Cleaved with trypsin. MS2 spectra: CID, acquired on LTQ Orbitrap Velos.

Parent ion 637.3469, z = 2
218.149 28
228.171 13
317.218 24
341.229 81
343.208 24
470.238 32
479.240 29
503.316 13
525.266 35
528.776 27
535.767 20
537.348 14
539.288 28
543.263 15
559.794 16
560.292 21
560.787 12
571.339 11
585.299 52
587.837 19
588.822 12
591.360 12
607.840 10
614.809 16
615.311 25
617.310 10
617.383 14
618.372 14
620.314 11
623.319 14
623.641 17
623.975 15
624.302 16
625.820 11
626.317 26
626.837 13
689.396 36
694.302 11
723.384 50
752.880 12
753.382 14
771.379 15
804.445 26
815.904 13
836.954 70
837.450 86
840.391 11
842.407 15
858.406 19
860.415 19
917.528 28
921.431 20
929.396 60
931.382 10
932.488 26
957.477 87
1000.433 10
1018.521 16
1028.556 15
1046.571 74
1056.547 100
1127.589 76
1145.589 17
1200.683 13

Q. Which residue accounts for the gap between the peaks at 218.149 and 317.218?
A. It works out to 99.069, which fits valine (V) (residue mass 99.068).

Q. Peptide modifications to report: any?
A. No.

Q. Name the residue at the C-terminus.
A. It is lysine (K).

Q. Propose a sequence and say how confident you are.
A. VREAEWSVVAK
How sure: 99%

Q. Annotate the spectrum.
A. 1056.547 -> b9, 957.477 -> b8, 1127.589 -> b10, 585.299 -> b5, 689.396 -> y6, 470.238 -> b8-H2O++, 479.240 -> b8++, 218.149 -> y2, 528.776 -> b9++, 317.218 -> y3, 858.406 -> b7, 1018.521 -> y9, 1028.556 -> a9, 771.379 -> b6, 503.316 -> y5, 840.391 -> b7-H2O